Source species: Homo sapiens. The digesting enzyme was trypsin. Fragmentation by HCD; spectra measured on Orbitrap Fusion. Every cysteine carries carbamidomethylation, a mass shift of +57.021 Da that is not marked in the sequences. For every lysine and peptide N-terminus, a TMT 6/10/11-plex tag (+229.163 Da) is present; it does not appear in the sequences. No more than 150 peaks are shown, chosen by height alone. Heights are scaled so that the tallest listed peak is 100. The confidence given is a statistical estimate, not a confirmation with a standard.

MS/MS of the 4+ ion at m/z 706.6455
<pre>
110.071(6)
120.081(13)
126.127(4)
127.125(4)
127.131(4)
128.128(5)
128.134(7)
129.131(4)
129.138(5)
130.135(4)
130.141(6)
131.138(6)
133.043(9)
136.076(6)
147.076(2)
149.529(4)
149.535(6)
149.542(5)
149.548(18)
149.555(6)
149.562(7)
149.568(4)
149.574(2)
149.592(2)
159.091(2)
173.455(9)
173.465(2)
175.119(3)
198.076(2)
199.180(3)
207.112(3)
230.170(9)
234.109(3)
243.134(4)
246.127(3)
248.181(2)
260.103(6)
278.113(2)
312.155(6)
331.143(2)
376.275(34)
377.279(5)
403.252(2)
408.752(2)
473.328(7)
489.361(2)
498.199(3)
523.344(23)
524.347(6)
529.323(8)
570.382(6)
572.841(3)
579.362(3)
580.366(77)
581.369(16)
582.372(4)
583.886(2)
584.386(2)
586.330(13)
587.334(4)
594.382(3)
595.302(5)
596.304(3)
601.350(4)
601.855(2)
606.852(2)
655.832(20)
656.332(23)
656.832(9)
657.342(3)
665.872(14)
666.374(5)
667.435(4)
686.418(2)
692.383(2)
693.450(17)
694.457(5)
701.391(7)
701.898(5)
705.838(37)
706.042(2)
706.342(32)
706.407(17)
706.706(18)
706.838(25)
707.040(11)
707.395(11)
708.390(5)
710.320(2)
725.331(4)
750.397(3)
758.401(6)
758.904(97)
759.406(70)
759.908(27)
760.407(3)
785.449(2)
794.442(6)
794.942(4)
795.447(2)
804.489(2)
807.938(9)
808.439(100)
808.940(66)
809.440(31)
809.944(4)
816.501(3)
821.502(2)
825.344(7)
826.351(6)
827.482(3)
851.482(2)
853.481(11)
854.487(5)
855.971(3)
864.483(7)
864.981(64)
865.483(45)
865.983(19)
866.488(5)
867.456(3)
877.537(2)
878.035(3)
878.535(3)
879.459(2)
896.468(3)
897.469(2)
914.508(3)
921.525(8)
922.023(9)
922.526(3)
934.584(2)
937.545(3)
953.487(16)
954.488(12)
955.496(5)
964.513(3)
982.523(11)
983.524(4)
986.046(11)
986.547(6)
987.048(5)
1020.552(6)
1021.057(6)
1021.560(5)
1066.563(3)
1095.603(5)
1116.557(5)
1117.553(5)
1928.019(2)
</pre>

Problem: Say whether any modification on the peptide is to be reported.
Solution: No, there is none to report.

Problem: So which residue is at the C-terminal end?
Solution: K, that is, lysine.

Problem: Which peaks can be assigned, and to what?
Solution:
376.275: y1
523.344: y2
580.366: y3
693.450: y4
853.481: y5
982.523: y6
1095.603: y7
816.501: b3
408.752: b3 2+
529.323: b5 2+
572.841: b6 2+
601.350: b7 2+
665.872: b8 2+
701.391: b9 2+
758.904: b10 2+
808.439: b11 2+
864.981: b12 2+
921.525: b13 2+
986.046: b14 2+
964.513: y6-H2O
692.383: b9-H2O 2+
750.397: b10-NH3 2+
855.971: b12-H2O 2+
243.134: int. LE
331.143: int. CLG
120.081: immonium F
133.043: immonium C(cam)
230.170: intact tag
126.127: tag reporter
127.125: tag reporter
127.131: tag reporter
128.128: tag reporter
128.134: tag reporter
129.131: tag reporter
129.138: tag reporter
130.135: tag reporter
130.141: tag reporter
131.138: tag reporter
377.279: y1 isotope
524.347: y2 isotope
581.369: y3 isotope
582.372: y3 2nd isotope
601.855: b7 2+ isotope
666.374: b8 2+ isotope
694.457: y4 isotope
701.898: b9 2+ isotope
759.406: b10 2+ isotope
759.908: b10 2+ 2nd isotope
760.407: b10 2+ 3rd isotope
808.940: b11 2+ isotope
809.440: b11 2+ 2nd isotope
809.944: b11 2+ 3rd isotope
854.487: y5 isotope
865.483: b12 2+ isotope
865.983: b12 2+ 2nd isotope
866.488: b12 2+ 3rd isotope
922.023: b13 2+ isotope
922.526: b13 2+ 2nd isotope
983.524: y6 isotope
986.547: b14 2+ isotope
987.048: b14 2+ 2nd isotope

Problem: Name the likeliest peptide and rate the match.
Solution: NKDIQSGEADVILECLGFK
Assignment confidence: almost certain

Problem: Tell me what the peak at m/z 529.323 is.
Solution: m/z 529.323 = b5 2+; the first 5 residues (NKDIQ), charge 2+.